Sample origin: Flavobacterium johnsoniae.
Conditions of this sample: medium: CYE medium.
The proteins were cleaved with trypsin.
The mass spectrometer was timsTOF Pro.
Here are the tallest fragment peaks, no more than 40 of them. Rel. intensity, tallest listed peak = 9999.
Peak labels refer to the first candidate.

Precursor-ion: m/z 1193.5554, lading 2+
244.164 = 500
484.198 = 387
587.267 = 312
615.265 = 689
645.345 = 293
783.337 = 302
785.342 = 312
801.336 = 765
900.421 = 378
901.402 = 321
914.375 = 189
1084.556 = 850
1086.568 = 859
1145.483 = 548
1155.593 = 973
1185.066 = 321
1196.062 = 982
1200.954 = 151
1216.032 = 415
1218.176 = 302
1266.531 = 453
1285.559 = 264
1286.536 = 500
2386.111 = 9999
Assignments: 244.164 = y2; 801.336 = b7; 1084.556 = y11; 1155.593 = y12
Shortlist:
1. EAEGEVWVDESAPINDATSAAPK 90%
Modified residues: none; Molecular formula: C102H156N26O40; Bonds covered: 4 of 22; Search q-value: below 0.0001; Residues the ladder does not order: E1-W7, V8-S11, P13-A21, P22-K23